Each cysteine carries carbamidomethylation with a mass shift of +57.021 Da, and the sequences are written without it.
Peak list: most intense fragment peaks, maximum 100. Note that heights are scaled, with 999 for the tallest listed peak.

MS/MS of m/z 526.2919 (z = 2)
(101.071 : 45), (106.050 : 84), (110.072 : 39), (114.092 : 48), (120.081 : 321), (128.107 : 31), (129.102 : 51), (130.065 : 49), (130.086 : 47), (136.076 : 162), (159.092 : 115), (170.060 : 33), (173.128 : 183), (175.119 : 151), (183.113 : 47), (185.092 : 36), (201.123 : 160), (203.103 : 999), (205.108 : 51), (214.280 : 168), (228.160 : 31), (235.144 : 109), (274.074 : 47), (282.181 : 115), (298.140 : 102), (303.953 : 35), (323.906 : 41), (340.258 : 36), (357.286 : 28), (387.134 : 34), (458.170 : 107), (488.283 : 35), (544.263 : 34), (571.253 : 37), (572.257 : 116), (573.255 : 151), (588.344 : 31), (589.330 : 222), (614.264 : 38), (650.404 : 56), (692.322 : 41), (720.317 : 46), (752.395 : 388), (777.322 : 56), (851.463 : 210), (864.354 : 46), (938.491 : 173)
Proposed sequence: LSVYTALQ[+0.9840]R
Estimated confidence: highly likely, 95%
Modified residues: deamidation on Q8
Formula: C47H78N12O15
Calculated mass: 1050.5710 Da
Backbone bonds with an ion: 6 of 8
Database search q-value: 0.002
Protein: Plectin (Plec, Q9QXS1)
Position in protein: 2854-2862
Taxon: Mus musculus
Observed mass: 1050.569 Da
Explained peaks:
* 136.08 = imm. Y
* 173.13 = a2+
* 175.12 = y1+
* 183.11 = b2-H2O+
* 201.12 = b2+
* 282.18 = b3-H2O+
* 488.28 = y4+
* 589.33 = y5+
* 752.40 = y6+
* 851.46 = y7+
* 938.49 = y8+

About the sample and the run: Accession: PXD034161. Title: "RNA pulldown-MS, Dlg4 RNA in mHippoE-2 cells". Origin (species): Mus musculus. Conditions of this sample: strain: mHippoE-2; material: hippocampal cell line lysate; extract: RNA pulldown, streptavidin-agarose, biotin elution. The protease here was trypsin. Recorded on Q Exactive HF.